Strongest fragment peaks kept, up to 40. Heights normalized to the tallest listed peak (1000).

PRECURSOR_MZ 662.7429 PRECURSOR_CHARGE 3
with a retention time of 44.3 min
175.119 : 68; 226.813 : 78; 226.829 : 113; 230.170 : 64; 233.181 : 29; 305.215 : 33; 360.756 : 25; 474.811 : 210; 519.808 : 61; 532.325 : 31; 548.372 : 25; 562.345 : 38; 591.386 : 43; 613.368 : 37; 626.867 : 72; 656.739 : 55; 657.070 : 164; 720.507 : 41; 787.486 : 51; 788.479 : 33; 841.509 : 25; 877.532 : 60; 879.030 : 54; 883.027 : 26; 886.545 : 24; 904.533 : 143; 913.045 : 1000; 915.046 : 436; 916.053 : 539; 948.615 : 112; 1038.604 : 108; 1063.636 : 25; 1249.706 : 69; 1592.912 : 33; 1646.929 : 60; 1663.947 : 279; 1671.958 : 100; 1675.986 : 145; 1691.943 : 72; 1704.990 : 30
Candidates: {"[TMTpro]-K[TMTpro]GEDVEK[TMTpro]LR": 0.99}
PTMs: a TMTpro tag on the N-terminus, a TMTpro tag on K1 and a TMTpro tag on K7
Calculated mass: 1985.2091 Da
Mass error: -1.1 ppm
Matched intensity: 22%
Bonds covered: 5 of 8
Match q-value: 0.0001
Peak annotations:
175.119 : 68 <y1>; 226.813 : 78 <?>; 226.829 : 113 <?>; 230.170 : 64 <?>; 233.181 : 29 <?>; 305.215 : 33 <whole tag>; 360.756 : 25 <y3(2+)>; 474.811 : 210 <y5(2+)>; 519.808 : 61 <b4(2+)>; 532.325 : 31 <y6(2+)>; 548.372 : 25 <?>; 562.345 : 38 <?>; 591.386 : 43 <?>; 613.368 : 37 <?>; 626.867 : 72 <?>; 656.739 : 55 <parent-H2O(3+)>; 657.070 : 164 <parent-NH3(3+)>; 720.507 : 41 <y3>; 787.486 : 51 <?>; 788.479 : 33 <?>; 841.509 : 25 <?>; 877.532 : 60 <?>; 879.030 : 54 <?>; 883.027 : 26 <?>; 886.545 : 24 <?>; 904.533 : 143 <?>; 913.045 : 1000 <?>; 915.046 : 436 <?>; 916.053 : 539 <?>; 948.615 : 112 <y5>; 1038.604 : 108 <b4>; 1063.636 : 25 <y6>; 1249.706 : 69 <y8>; 1592.912 : 33 <?>; 1646.929 : 60 <?>; 1663.947 : 279 <?>; 1671.958 : 100 <?>; 1675.986 : 145 <?>; 1691.943 : 72 <?>; 1704.990 : 30 <?>

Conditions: Cleavage enzyme: trypsin. The mass spectrometer used for acquisition was Orbitrap Fusion Lumos.